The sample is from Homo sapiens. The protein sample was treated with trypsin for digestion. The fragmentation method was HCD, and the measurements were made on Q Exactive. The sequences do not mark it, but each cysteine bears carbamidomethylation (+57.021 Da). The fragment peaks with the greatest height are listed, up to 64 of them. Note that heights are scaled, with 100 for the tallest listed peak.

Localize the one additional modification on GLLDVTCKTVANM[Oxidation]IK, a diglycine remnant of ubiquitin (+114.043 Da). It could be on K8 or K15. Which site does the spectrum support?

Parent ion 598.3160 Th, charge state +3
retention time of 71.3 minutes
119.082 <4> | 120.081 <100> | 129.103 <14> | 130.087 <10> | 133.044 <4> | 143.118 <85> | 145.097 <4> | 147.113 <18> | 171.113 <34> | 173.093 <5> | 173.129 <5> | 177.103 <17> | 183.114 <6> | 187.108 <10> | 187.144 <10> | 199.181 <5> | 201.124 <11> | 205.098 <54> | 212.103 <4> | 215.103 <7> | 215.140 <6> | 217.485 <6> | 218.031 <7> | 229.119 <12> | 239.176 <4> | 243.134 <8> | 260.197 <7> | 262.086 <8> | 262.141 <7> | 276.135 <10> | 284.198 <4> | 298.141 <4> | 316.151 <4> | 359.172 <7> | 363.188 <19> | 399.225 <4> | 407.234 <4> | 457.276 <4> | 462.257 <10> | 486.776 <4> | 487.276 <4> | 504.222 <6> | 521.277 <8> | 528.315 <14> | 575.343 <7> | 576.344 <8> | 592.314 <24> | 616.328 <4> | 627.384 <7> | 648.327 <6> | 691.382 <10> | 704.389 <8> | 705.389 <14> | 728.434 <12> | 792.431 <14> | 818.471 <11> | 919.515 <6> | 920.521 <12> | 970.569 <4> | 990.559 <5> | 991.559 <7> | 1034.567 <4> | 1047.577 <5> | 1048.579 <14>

With the modification at K8, the peptide reads GLLDVTCK[GG]TVANM[Oxidation]IK. Modification at K8 explains y(1) at 147.113, y(6) at 691.382 and y(7) at 792.431; modification at K15 does not.

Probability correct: 99%
Ions assigned:
m/z 143.12: a(2)
m/z 171.11: b(2)
m/z 592.31: y(5)
m/z 147.11: y(1)
m/z 129.10: y(1)-H2O
m/z 792.43: y(7)
m/z 528.32: y(5)-CH4SO
m/z 728.43: y(7)-CH4SO
m/z 691.38: y(6)
m/z 130.09: y(1)-NH3
m/z 521.28: y(4)
m/z 260.20: y(2)
m/z 627.38: y(6)-CH4SO
m/z 648.33: y(10)(2+)
m/z 504.22: int TCK[GG]
m/z 407.23: y(3)
m/z 616.33: y(10)-CH4SO(2+)
m/z 1034.57: y(8)
m/z 457.28: y(4)-CH4SO
m/z 399.23: b(4)
m/z 970.57: y(8)-CH4SO
m/z 298.14: int DVT-H2O
m/z 284.20: b(3)
m/z 316.15: int DVT
m/z 133.04: Imm-C(cam)
Looks chimeric with: FGATLEIVTDK [z=2] - b(2) 205.10, y(2) 262.14, b(3) 276.14, y(3) 363.19, y(4) 462.26, y(5) 575.34